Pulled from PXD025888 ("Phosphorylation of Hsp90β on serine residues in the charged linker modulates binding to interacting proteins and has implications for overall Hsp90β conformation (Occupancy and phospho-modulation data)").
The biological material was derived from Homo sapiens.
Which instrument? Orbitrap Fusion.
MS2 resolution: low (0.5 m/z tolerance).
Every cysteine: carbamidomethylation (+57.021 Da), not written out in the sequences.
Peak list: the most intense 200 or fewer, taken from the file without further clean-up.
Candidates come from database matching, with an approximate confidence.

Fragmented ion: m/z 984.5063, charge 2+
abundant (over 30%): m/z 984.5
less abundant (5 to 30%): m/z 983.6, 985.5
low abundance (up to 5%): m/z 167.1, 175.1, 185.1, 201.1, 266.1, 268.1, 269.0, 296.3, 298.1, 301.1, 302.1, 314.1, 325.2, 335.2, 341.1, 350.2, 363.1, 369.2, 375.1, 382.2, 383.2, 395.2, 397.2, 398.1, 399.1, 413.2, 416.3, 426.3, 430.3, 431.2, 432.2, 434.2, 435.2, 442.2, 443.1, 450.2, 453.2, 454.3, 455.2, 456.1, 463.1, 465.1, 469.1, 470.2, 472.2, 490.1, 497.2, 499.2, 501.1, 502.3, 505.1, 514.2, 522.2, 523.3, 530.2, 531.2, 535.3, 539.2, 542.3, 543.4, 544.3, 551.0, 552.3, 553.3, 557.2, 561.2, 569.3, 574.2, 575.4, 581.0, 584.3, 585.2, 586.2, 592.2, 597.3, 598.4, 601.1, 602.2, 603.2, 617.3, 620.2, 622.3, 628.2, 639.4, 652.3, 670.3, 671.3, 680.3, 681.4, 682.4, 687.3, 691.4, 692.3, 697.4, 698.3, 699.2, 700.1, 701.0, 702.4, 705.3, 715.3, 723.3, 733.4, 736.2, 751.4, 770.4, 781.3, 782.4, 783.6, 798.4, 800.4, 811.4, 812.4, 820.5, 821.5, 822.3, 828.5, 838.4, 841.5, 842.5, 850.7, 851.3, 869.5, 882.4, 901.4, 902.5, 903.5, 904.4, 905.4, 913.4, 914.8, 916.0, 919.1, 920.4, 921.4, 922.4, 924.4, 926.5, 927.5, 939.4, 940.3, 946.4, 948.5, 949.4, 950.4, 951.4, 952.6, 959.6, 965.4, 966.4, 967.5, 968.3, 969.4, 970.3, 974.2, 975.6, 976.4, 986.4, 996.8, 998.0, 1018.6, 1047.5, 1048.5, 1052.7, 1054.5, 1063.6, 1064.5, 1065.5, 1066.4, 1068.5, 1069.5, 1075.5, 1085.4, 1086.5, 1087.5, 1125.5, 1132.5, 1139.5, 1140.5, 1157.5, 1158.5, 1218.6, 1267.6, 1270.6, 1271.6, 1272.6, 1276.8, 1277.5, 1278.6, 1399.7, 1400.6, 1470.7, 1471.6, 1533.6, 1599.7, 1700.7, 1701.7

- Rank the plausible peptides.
  MK[Label:13C(6)15N(2)]TEAELAK[Label:13C(6)15N(2)]EEQEHLR[Label:13C(6)15N(4)]
Conf.: very high
Runners-up: none close

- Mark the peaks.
  185.1 [y1], 268.1 [b2], 298.1 [y2], 341.1 [a3], 369.2 [b3], 435.2 [y3], 470.2 [a4], 552.3 [b5-NH3], 670.3 [a6], 680.3 [b6-H2O], 692.3 [y5], 698.3 [b6], 699.2 [b6 M+1], 811.4 [b7], 812.4 [b7 M+1], 821.5 [y6], 822.3 [y6 M+1], 850.7 [y14++], 882.4 [b8], 950.4 [y7], 951.4 [y7 M+1], 975.6 [precursor-H2O++], 1018.6 [b9], 1086.5 [y8], 1087.5 [y8 M+1], 1157.5 [y9], 1158.5 [y9 M+1], 1270.6 [y10], 1271.6 [y10 M+1], 1399.7 [y11], 1400.6 [y11 M+1], 1470.7 [y12], 1471.6 [y12 M+1], 1533.6 [b13], 1599.7 [y13], 1700.7 [y14], 1701.7 [y14 M+1]

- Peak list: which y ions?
  y1, y2, y3, y5, y6, y7, y8, y9, y10, y11, y12, y13 and y14.

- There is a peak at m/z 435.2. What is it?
  It is y3 at m/z 435.2: the last 3 residues (HLR), charge 1+.

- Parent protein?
  Nucleolar protein 14 (NOP14, P78316), residues 272 to 287.

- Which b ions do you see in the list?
  b2, b3, b6, b7, b8, b9 and b13.